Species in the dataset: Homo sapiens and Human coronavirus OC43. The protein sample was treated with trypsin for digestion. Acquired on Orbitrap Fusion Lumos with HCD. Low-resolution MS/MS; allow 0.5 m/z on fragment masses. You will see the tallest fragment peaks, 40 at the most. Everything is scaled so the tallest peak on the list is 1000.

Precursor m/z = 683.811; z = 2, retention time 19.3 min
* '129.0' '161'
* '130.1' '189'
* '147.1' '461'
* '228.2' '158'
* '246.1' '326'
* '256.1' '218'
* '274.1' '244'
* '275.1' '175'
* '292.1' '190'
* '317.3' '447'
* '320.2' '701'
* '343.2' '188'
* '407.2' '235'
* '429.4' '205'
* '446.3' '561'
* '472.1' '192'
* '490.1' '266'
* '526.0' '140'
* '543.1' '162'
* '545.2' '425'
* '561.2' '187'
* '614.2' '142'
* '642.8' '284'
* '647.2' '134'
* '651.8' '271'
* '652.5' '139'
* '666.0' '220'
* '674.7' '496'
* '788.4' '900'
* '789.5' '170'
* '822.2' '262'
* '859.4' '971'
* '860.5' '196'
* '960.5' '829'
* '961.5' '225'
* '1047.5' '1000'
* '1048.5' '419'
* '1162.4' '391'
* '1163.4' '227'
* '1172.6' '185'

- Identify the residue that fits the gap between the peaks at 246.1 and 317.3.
  The gap amounts to 71.2; the matching residue is alanine (A) at residue mass 71.0.

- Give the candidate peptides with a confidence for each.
  (cam)-M(ox)DSTANEVEAVK, 90%

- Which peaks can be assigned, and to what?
  147.1 y1, 246.1 y2, 317.3 y3, 446.3 y4, 545.2 y5, 788.4 y7, 859.4 y8, 960.5 y9, 1047.5 y10, 1162.4 y11, 320.2 b2, 407.2 b3, 822.2 b7, 129.0 y1-H2O, 130.1 y1-NH3, 228.2 y2-H2O, 490.1 b4-H2O, 561.2 b5-H2O, 292.1 a2, 674.7 precursor-H2O^2, 789.5 y7 M+1, 860.5 y8 M+1, 961.5 y9 M+1, 1048.5 y10 M+1, 1163.4 y11 M+1

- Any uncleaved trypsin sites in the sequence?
  No site was missed.

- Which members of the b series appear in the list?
  b2, b3 and b7.